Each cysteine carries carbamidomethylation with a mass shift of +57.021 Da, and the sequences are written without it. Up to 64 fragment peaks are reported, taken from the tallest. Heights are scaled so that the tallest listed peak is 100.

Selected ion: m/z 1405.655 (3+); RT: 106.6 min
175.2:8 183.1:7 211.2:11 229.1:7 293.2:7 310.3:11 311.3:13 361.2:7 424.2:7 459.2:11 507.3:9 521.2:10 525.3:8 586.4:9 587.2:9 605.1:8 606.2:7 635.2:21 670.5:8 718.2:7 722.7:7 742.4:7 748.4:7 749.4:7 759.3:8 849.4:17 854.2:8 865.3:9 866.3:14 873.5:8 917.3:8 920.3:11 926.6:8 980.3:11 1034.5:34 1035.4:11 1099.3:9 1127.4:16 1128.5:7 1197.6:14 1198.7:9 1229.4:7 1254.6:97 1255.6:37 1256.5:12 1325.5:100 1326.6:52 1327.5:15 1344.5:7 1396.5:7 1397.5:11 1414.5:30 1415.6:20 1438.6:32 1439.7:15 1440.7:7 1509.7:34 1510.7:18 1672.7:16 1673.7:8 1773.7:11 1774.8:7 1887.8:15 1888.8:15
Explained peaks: y1 at 175.2 | b3 at 311.3 | y3 at 361.2 | y4 at 521.2 | y5 at 635.2 | b6 at 718.2 | y6 at 748.4 | y7 at 849.4 | b7 at 865.3 | y8 at 920.3 | b8 at 980.3 | y9 at 1034.5 | y9 M+1 at 1035.4 | y20^2 at 1099.3 | b9 at 1127.4 | b9 M+1 at 1128.5 | y10 at 1197.6 | y10 M+1 at 1198.7 | y11 at 1254.6 | y11 M+1 at 1255.6 | y12 at 1325.5 | y12 M+1 at 1326.6 | b23-H2O^2 at 1344.5 | b12-H2O at 1396.5 | b12-NH3 at 1397.5 | b12 at 1414.5 | b12 M+1 at 1415.6 | y13 at 1438.6 | y13 M+1 at 1439.7 | y14 at 1509.7 | y14 M+1 at 1510.7 | y15 at 1672.7 | y15 M+1 at 1673.7 | y16 at 1773.7 | y16 M+1 at 1774.8 | y17 at 1887.8 | y17 M+1 at 1888.8
Leading candidate: NPVYEDFDFSEAPMFTQPLVNTYAIAGYNATLNCSVR
Estimated confidence: very high
Modifications: only the fixed ones | Molecular formula: C189H276N46O60S2 | Monoisotopic mass: 4213.9401 Da | Share of listed intensity explained: 76% | Bonds covered: 23 of 36 | Protein: Myosin-binding protein C, slow-type (MYBPC1, Q00872) | Protein positions: 1035-1071 | Neutral mass: 4213.943 Da | Stretches of unproven order: N1-V3, Y4-D6, S10-A12, P13-Q17, P18-V20, S35-V36

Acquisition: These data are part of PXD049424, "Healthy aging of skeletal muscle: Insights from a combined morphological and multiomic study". The sample under study is from Homo sapiens. The sample was digested using trypsin. Measured on Orbitrap Fusion Lumos (HCD). The fragment scans are low resolution (about ±0.5 m/z).